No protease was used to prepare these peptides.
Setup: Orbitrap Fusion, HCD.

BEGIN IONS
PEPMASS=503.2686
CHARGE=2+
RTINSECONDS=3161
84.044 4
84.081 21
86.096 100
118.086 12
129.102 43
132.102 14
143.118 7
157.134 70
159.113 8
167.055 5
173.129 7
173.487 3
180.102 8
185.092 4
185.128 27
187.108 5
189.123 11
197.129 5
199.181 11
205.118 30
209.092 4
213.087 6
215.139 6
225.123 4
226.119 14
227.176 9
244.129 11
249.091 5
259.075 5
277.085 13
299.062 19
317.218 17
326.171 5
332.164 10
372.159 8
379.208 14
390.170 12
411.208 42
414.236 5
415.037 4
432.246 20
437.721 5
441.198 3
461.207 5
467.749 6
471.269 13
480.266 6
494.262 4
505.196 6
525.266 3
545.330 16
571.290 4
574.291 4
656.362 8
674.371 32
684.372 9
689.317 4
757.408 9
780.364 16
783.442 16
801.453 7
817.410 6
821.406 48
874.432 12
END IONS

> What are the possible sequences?
ALM[+15.9949]ELDKGL
Confidence in the match: very high
Next best: nothing close

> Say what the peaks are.
y1+	132.10
y2+	189.12
y3+	317.22
y4+	432.25
y5+	545.33
y6+	674.37
y7+	821.41
y7++	411.21
y8++	467.75
b2+	185.13
b3+	332.16
b4+	461.21
b5+	574.29
b6+	689.32
b7+	817.41
b8+	874.43
b8++	437.72
y4-H2O+	414.24
y6-H2O+	656.36
y7-CH4SO+	757.41
y7-CH4SO++	379.21
a2+	157.13
precursor-CH4SO++	471.27
precursor-H2O++	494.26
internal DK	244.13
internal M[+15.9949]E-CO	249.09
internal M[+15.9949]E-H2O	259.08
internal M[+15.9949]E	277.09
internal LM[+15.9949]E-H2O	372.16
internal LM[+15.9949]E	390.17
internal M[+15.9949]ELD	505.20
E-H2O immonium	84.04
K-NH3 immonium	84.08
L/I immonium	86.10

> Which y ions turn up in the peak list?
y1, y2, y3, y4, y5, y6, y7 and y8.